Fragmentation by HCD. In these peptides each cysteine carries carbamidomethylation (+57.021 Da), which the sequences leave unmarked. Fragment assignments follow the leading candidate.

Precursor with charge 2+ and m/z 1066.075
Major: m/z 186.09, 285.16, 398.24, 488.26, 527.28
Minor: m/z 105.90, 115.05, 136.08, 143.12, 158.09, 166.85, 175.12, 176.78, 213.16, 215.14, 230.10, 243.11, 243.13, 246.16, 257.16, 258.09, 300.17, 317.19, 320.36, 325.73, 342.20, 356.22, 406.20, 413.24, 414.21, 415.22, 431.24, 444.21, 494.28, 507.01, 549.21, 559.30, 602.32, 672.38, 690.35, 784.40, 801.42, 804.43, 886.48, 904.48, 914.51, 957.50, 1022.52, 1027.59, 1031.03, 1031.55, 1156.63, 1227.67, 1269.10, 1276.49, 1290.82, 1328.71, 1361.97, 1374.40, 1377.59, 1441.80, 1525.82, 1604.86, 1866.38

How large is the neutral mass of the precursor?
Take the m/z, subtract 1.00728, multiply what remains by 2, and you get 2130.135 Da.

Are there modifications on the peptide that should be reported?
Yes, as follows: carbamylation on the N-terminus.

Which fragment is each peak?
115.05: b1, 136.08: immonium Y, 158.09: a2, 175.12: y1, 186.09: b2, 213.16: internal-VL, 215.14: internal-LT, 243.11: internal-AGN, 243.13: internal-LE, 246.16: y2, 257.16: a3, 285.16: b3, 300.17: y3-NH3, 317.19: y3, 342.20: internal-VLE, 356.22: internal-EIL, 398.24: b4, 406.20: internal-LEY, 413.24: internal-AVLE, 414.21: y4-NH3, 415.22: internal-LTAE, 431.24: y4, 488.26: y5, 527.28: b5, 559.30: y6, 672.38: y7, 690.35: b6, 784.40: y8-NH3, 801.42: y8, 904.48: b8, 914.51: y9, 957.50: b9-H2O, 1027.59: y10, 1156.63: y11, 1227.67: y12, 1328.71: y13, 1441.80: y14, 1604.86: y15

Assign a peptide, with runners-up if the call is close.
[+43.0058]-AAVLEYLTAEILELAGNAAR (99%)

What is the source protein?
Histone H2A type 1-B/E (H2AC4, P04908), residues 53 to 72; the same sequence is also encoded elsewhere (other genes: 12).

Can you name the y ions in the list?
y1, y2, y3, y4, y5, y6, y7, y8, y9, y10, y11, y12, y13, y14 and y15.

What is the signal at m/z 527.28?
That's b5 at m/z 527.28, in other words the first 5 residues (AAVLE), charge 1+.